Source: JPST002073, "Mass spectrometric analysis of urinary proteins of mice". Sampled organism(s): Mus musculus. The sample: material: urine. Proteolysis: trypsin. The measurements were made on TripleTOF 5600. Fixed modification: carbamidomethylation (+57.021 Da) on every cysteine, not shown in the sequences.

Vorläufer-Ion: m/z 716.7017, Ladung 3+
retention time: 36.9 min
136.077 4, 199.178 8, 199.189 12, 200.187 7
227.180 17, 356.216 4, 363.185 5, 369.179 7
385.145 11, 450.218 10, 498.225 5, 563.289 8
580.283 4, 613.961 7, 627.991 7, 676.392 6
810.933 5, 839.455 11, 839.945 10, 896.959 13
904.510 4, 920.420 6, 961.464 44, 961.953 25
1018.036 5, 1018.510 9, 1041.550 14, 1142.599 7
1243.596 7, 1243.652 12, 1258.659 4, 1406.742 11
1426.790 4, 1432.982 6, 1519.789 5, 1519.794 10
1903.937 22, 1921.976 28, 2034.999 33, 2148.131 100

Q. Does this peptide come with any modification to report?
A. No, there is none to report.

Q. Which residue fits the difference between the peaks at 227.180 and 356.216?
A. The gap equals 129.036 and corresponds to glutamate (E), which has a residue mass of 129.043.

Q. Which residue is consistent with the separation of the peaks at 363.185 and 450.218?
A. The spacing comes out at 87.033. That corresponds to serine (S), residue mass 87.032.

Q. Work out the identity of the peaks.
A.
363.19: y3+
450.22: y4+
676.39: y6+
904.51: y8+
1041.55: y9+
1142.60: y10+
1243.65: y11+
1406.74: y12+
1519.79: y13+
810.93: y14++
839.46: y15++
896.96: y16++
1921.98: y17+
961.46: y17++
2035.00: y18+
227.18: b2+
356.22: b3+
563.29: y10-NH3++
1903.94: y17-H2O+
199.18: a2+
136.08: imm Y

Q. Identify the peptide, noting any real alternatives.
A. ILEDGTIYTTHDLLLSSEK [99%]